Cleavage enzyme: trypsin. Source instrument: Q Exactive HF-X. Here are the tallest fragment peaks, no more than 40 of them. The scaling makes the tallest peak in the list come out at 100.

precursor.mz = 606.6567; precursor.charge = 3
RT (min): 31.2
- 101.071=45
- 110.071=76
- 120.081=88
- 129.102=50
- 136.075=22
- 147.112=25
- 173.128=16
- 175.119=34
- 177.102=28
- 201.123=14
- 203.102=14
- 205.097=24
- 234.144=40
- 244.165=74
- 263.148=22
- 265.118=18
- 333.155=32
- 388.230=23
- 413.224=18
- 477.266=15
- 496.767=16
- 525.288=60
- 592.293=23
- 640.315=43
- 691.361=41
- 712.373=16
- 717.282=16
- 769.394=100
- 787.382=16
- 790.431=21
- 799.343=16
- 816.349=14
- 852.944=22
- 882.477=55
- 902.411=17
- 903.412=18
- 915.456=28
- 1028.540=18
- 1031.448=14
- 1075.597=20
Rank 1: ISEYHLTALVVDKDSK
Estimated probability: 99%
Not ruled out: none
PTMs: none
Elemental formula: C81H132N20O27
Calculated monoisotopic mass: 1816.9571 Da
Mass error: -4.8 ppm
Explained intensity: 34%
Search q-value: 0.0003
Order not shown by the fragments: E3-L6, T7-A8, K13-D14
Peaks accounted for: 110.071: immonium H, 129.102: y1-H2O, 136.075: immonium Y, 147.112: y1, 173.128: a2, 201.123: b2, 234.144: y2, 477.266: y4, 592.293: y5, 691.361: y6, 790.431: y7, 852.944: y15^2, 915.456: b8, 1028.540: b9, 1075.597: y10